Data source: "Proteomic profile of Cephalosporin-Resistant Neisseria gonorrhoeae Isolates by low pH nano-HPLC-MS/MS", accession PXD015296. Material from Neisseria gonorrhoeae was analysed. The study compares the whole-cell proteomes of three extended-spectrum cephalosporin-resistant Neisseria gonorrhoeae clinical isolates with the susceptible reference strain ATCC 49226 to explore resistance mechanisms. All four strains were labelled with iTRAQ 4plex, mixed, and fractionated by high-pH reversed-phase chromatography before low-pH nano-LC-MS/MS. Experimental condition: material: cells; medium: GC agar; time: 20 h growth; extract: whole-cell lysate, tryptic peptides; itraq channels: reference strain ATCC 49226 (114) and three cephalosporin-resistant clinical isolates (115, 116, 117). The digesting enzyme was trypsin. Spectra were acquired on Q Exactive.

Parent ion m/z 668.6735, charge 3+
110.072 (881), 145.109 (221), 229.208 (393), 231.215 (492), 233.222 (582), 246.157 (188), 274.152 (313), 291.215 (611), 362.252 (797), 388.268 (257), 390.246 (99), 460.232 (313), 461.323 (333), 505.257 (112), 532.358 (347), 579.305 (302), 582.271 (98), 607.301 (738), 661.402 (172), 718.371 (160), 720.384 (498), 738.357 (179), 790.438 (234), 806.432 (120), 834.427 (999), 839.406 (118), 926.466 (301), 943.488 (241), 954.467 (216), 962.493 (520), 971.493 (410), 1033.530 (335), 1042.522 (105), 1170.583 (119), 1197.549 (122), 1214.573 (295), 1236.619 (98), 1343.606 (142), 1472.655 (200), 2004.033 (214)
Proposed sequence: (+144.10)-EWFLNHAGDEEAVAK(+144.10), almost certain
PTMs: an iTRAQ 4-plex tag on the N-terminus and an iTRAQ 4-plex tag on K15
Molecular formula: C85[13C]6H134N22[15N]2O27
Calculated monoisotopic mass: 2002.9992 Da
Mass error: -0.3 ppm
Intensity explained: 76%
Bonds covered: 13 of 14
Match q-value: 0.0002
Observed mass: 2002.999 Da
Order taken from the database: G8-D9
Peak identities: y1 = 291.215; y2 = 362.252; y3 = 461.323; y4 = 532.358; y5 = 661.402; y6 = 790.438; y8 = 962.493; y9 = 1033.530; y10 = 1170.583; b1 = 274.152; b2 = 460.232; b3 = 607.301; b4 = 720.384; b5 = 834.427; b6 = 971.493; b7 = 1042.522; b9 = 1214.573; b10 = 1343.606; b11 = 1472.655; b6-17 = 954.467; b9-17 = 1197.549; a1 = 246.157; a3 = 579.305; a5 = 806.432; a6 = 943.488; imm. H = 110.072; cleaved tag = 145.109